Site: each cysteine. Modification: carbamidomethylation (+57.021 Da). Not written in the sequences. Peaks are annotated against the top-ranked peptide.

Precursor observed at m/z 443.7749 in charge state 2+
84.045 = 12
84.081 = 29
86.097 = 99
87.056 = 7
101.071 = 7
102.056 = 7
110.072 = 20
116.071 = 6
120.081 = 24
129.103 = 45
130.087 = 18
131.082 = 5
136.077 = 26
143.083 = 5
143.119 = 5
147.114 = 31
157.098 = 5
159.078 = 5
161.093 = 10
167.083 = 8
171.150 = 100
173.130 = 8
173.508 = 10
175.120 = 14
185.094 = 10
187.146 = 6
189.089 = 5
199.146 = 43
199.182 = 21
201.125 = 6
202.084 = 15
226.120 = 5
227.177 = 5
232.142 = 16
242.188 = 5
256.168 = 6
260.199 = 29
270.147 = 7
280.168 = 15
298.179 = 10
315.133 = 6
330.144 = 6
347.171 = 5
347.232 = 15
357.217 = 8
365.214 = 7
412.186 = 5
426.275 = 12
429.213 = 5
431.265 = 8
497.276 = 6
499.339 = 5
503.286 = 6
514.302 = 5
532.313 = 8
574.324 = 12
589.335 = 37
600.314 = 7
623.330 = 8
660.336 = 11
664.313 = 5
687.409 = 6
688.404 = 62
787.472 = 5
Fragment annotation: {"171.150": "a2", "86.097": "immonium L/I", "688.404": "y7", "129.103": "y1-H2O", "199.146": "b2", "589.335": "y6", "147.114": "y1", "260.199": "y2", "84.081": "immonium K-NH3", "130.087": "y1-NH3", "357.217": "y3-NH3", "431.265": "y4", "532.313": "y5", "87.056": "immonium N", "330.144": "int(GTGN)", "256.168": "int(VVG)", "131.082": "int(GT-CO)", "787.472": "y8", "157.098": "int(VG)", "242.188": "y2-H2O", "159.078": "int(GT)", "514.302": "y5-H2O"}
Leading candidate: VVVGTGNIK 0.99
Modified residues: none; Molecular formula: C39H71N11O12; Intensity explained: 58%; Bond coverage: 7 of 8; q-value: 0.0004; Neutral mass: 885.535 Da

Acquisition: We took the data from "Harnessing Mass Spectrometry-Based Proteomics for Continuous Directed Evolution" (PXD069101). Organism of origin: Saccharomyces cerevisiae. Conditions of this sample: method: nano C18 LC, Orbitrap Fusion DDA, label-free. Proteolysis was carried out with trypsin. Fragment ions were generated by HCD.